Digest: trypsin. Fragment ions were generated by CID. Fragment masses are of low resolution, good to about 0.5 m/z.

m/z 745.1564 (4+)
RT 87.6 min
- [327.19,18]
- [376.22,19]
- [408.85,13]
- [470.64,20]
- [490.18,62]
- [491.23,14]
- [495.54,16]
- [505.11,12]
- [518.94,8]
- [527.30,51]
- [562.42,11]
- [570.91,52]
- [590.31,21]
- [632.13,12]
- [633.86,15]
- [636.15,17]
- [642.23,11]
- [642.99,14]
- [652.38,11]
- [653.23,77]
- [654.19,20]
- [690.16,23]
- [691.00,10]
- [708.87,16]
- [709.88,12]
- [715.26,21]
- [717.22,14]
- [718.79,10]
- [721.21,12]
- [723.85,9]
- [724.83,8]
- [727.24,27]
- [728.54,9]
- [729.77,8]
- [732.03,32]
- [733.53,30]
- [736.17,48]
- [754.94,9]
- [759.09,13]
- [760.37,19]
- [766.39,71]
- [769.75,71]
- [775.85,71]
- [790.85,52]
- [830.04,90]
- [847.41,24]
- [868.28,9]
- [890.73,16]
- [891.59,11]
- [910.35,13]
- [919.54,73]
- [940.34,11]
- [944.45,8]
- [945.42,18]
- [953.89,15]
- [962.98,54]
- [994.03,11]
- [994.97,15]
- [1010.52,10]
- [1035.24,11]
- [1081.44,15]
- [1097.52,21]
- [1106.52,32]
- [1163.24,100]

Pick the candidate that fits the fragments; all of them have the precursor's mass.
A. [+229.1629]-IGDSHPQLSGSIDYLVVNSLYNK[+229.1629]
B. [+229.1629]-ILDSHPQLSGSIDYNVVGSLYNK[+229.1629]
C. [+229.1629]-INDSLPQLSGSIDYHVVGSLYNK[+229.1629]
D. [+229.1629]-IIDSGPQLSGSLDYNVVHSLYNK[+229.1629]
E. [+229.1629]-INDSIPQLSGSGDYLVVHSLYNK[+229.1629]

Select D ([+229.1629]-IIDSGPQLSGSLDYNVVHSLYNK[+229.1629]). Count of matched b and y ions: 8 for A, 10 for B, 12 for C, 20 for D and 12 for E.

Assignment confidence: firm
Fragment matches: y3++ = 327.19 | y1+ = 376.22 | y2+ = 490.18 | y2+ 13C = 491.23 | b11-H2O++ = 633.86 | b11++ = 642.99 | y3+ = 653.23 | y3+ 13C = 654.19 | b5+ = 715.26 | y4+ = 766.39 | y11++ = 790.85 | y12++ = 847.41 | y14++ = 919.54 | b7+ = 940.34 | y15++ = 962.98 | b19-H2O++ = 1097.52 | b19++ = 1106.52 | b20++ = 1163.24